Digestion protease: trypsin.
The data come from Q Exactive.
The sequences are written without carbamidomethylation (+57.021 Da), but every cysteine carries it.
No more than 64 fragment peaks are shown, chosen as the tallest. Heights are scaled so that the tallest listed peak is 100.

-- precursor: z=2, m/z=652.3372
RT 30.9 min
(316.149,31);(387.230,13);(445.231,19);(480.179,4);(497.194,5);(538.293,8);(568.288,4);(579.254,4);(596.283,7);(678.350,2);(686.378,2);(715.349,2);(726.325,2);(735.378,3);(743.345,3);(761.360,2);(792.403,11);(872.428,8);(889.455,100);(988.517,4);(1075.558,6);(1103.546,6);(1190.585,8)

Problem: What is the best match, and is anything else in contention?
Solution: ISDVPGGNGNVFK - 99%

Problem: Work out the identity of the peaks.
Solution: y6 = 678.35, y7 = 735.38, y8 = 792.40, y9 = 889.46, y9++ = 445.23, y10 = 988.52, y11 = 1103.55, y12 = 1190.59, b3 = 316.15, y9-NH3 = 872.43

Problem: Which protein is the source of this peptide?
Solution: Probable methyltransferase PMT21 (ERD3, Q94II3), residues 411 to 423; number of other genes with the same peptide: 2.